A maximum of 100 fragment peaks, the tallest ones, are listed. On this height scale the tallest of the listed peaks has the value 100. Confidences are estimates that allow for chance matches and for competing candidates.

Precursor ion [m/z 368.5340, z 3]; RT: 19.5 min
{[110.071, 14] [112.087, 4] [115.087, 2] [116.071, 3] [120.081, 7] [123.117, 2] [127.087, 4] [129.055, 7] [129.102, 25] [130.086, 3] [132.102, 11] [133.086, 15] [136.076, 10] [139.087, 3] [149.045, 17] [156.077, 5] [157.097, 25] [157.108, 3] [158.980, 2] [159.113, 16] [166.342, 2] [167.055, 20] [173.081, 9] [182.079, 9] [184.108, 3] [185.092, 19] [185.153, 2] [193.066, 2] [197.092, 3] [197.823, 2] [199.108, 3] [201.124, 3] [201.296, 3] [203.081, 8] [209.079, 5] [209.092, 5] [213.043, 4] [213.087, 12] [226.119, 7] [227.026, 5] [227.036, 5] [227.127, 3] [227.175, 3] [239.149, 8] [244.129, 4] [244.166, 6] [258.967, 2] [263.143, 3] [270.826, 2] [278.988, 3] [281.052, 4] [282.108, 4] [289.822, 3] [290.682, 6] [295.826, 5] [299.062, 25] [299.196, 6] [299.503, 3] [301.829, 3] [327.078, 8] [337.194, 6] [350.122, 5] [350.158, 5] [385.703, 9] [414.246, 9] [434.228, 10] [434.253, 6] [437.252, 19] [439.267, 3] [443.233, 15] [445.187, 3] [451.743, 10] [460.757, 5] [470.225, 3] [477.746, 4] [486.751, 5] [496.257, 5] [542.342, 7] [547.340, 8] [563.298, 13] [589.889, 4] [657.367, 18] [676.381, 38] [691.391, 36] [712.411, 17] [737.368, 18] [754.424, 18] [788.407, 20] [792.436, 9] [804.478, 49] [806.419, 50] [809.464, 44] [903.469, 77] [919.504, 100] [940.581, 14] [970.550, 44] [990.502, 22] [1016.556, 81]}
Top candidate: SPDKERKMI - 0.99
Formula: C46H82N14O15S
Calculated monoisotopic mass: 1102.5805 Da
Precursor error: -0.3 ppm
Intensity explained: 33%
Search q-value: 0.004
Protein match: Platelet-activating factor acetylhydrolase (PLA2G7, Q13093)
Protein's organism: Homo sapiens
Measured neutral mass: 1102.580 Da
Order taken from the database: R6-K7
Peak assignments:
112.087	imm(R-17)
132.102	y1
157.097	a2
185.092	b2
263.143	y2
282.108	b3-18
414.246	internal-KER
451.743	y7-17^2+
470.225	internal-PDKE
477.746	b8-18^2+
486.751	b8^2+
542.342	internal-KERK
547.340	y4
676.381	y5
754.424	internal-PDKERK
804.478	y6
919.504	y7
1016.556	y8

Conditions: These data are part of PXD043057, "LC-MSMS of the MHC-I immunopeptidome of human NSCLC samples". The sample under study is from Homo sapiens. Sample conditions: material: lung tumor tissue; clinical group: non-small cell lung carcinoma; extract: MHC class I immunoprecipitation (W6/32), eluted peptides. No enzymatic digestion preceded the measurement of these peptides. The instrument was orbitrap.